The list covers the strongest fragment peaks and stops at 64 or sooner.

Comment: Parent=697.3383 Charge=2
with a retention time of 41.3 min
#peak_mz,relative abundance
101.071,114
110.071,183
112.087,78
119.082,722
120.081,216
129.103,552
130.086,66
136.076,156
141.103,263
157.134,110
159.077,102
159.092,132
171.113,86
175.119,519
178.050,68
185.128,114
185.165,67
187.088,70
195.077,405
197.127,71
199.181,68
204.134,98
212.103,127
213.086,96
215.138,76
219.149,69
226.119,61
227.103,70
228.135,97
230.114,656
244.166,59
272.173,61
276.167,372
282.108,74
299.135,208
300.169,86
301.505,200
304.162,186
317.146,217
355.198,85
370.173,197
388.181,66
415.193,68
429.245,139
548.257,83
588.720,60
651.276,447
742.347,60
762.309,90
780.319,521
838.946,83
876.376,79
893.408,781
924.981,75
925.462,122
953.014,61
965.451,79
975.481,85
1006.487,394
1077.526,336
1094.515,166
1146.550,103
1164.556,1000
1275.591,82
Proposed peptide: TQSALLESMEER
Reliability: confident
Formula: C56H96N16O23S; Monoisotopic mass: 1392.6555 Da; Precursor error: +4.7 ppm; Bonds covered: 8 of 11; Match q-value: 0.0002; Protein match: MoxR family ATPase (OGH68_09145, A0ABY6I7C0); Protein positions: 124-135; Observed mass: 1392.662 Da; Order not fixed by the main ion series: T1-Q2, S8-E10
Labelled peaks: 101.07 imm Q; 112.09 imm R-NH3; 157.13 internal-AL-CO; 159.08 internal-SA; 175.12 y(1); 185.13 internal-AL; 212.10 b(2)-H2O; 213.09 b(2)-NH3; 230.11 b(2); 299.14 b(3)-H2O; 304.16 y(2); 317.15 b(3); 370.17 b(4)-H2O; 388.18 b(4); 415.19 y(3)-H2O; 651.28 y(5); 762.31 y(6)-H2O; 780.32 y(6); 876.38 y(7)-NH3; 893.41 y(7); 1006.49 y(8); 1077.53 y(9); 1146.55 y(10)-H2O; 1164.56 y(10); 1275.59 y(11)-NH3

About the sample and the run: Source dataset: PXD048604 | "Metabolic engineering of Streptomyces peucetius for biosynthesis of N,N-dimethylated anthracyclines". Sample source (organism): Streptomyces peucetius subsp. caesius. The sample was digested using trypsin. Instrument: Q Exactive HF; fragmentation: HCD.